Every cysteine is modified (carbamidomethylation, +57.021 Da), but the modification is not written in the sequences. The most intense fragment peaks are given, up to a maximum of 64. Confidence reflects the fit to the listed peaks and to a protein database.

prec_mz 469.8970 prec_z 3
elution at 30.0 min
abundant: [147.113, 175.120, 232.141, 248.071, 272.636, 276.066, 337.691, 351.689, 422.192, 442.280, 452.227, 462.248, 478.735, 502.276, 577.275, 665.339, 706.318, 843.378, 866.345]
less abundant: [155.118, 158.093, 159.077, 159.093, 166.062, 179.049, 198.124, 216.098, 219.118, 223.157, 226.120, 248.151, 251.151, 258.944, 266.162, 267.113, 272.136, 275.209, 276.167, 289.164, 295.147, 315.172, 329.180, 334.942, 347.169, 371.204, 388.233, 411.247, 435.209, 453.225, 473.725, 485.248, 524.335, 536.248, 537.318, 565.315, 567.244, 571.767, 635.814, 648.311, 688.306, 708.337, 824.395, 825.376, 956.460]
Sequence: HKADIHEDWTR [99%]
Modifications: none
Formula: C61H90N20O19
Share of listed intensity explained: 48%
Bonds covered: 10 of 10
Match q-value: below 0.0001
Measured neutral mass: 1406.669 Da
Assigned peaks: 175.120 [y1]; 276.167 [y2]; 462.248 [y3]; 577.275 [y4]; 706.318 [y5]; 843.378 [y6]; 422.192 [y6^2]; 956.460 [y7]; 478.735 [y7^2]; 536.248 [y8^2]; 571.767 [y9^2]; 635.814 [y10^2]; 266.162 [b2]; 452.227 [b4]; 565.315 [b5]; 351.689 [b6^2]; 473.725 [b8^2]; 158.093 [y1-17]; 688.306 [y5-18]; 248.151 [b2-18]; 537.318 [a5]; 223.157 [internal-IH-28]; 251.151 [internal-IH]; 159.093 [imm(W)]

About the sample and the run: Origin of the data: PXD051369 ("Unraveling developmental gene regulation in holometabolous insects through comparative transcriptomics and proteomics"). The specimen is from Bombyx mori. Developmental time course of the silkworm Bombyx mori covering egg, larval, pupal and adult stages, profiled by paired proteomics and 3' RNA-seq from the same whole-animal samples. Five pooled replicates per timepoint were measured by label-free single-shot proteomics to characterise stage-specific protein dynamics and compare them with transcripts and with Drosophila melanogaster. Conditions of this sample: material: whole animal; time: pupa, day 3 post-pupation; stage: pupa. Protein cleavage by trypsin. The fragmentation method was HCD, and the measurements were made on Orbitrap Exploris 480.